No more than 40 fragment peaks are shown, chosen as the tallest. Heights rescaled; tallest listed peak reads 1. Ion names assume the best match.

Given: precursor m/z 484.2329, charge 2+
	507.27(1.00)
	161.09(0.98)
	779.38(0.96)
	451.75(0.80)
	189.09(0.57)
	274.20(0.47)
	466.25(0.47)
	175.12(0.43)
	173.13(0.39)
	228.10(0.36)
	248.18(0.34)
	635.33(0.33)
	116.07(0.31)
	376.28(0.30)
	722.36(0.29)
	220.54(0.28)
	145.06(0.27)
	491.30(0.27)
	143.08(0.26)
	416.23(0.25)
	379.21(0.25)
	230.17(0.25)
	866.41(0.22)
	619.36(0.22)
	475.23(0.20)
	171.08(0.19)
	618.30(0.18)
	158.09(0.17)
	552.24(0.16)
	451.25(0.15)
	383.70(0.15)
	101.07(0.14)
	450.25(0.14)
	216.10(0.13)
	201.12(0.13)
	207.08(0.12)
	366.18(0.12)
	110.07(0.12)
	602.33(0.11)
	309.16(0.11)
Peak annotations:
mz,ion
101.07,imm Q
145.06,internal SG
158.09,y1-NH3+
161.09,a2+
171.08,b2-H2O+
175.12,y1+
189.09,b2+
216.10,internal SQ
228.10,b3-H2O+
379.21,y3+
450.25,y4+
475.23,prec-H2O++
507.27,y5+
618.30,y6-NH3+
635.33,y6+
722.36,y7+
779.38,y8+
866.41,y9+
Peptide candidates:
- TSGSQGAGFR [99%]
Modifications: none; Calculated monoisotopic mass: 966.4519 Da; Error: -0.7 ppm; Cleavages seen: 8 of 9; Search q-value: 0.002; Residues the ladder does not order: G8-F9

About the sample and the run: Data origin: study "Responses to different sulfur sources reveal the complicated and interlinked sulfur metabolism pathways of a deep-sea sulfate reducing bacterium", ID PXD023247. Origin (species): Oceanidesulfovibrio marinus. Experimental condition: run type: fraction series; strain: CS1; material: cells. Peptides were generated by digestion with trypsin. The instrument was Q Exactive Plus, and the fragmentation method was HCD.